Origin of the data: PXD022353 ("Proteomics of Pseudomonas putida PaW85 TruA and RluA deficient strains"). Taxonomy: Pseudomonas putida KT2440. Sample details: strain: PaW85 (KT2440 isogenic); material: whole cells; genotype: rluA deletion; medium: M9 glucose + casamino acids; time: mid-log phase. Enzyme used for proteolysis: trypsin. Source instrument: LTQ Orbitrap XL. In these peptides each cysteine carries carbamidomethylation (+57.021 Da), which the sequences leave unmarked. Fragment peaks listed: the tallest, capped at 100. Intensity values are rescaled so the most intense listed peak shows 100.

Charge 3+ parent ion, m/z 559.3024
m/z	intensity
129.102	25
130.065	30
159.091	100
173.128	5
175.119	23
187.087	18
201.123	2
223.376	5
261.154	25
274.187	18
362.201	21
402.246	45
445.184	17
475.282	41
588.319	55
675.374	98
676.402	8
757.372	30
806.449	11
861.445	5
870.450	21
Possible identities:
1. AKVDIDDLMSILTNK, probability 90%
PTMs: none
Elemental formula: C72H126N18O25S
Explained intensity: 29%
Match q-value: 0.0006
Protein match: Uncharacterized protein (PP_5576, A0A140FWC7)
Protein positions: 52-66
Observed mass: 1674.885 Da
Interpreted peaks: 261.15 = y2, 362.20 = y3, 475.28 = y4, 806.45 = y7, 757.37 = b7, 870.45 = b8, 129.10 = y1-H2O